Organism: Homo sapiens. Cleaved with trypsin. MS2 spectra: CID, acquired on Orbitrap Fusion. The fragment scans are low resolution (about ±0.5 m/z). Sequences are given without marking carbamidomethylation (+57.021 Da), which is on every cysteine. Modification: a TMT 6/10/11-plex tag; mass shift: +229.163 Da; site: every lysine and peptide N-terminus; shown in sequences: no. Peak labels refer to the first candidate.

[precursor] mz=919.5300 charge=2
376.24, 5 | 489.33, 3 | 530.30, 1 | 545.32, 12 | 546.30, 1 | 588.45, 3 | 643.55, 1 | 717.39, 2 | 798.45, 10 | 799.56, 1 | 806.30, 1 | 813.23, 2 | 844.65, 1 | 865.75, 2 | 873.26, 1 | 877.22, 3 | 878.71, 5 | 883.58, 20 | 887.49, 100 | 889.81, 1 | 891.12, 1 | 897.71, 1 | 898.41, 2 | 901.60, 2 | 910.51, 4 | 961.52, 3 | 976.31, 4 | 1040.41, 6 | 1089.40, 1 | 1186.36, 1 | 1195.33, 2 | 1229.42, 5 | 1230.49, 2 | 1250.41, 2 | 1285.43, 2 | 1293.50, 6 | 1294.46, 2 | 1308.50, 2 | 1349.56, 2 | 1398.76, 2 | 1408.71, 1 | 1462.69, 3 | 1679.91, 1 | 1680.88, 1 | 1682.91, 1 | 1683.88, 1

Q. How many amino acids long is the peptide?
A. A total of 12 residues.

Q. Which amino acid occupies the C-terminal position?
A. Lysine [K].

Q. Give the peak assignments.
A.
* 376.24 = y1 +K
* 489.33 = y2 +I
* 588.45 = y3 +V
* 798.45 = y5 +PI
* 961.52 = y6 +Y
* 1293.50 = y9 +GM[+15.9949]Q
* 545.32 = b3 +SID
* 877.22 = b6 +GM[+15.9949]Q
* 1040.41 = b7 +Y
* 1349.56 = b10 +PIV
* 1462.69 = b11 +I
* 910.51 = p-H2O²⁺
* 546.30 = b3 M+1
* 799.56 = y5 M+1
* 1294.46 = y9 M+1

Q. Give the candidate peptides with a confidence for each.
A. SIDGM[+15.9949]QYPIVIK 99%

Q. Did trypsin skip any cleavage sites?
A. There are none.

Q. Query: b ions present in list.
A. b3, b6, b7, b10 and b11.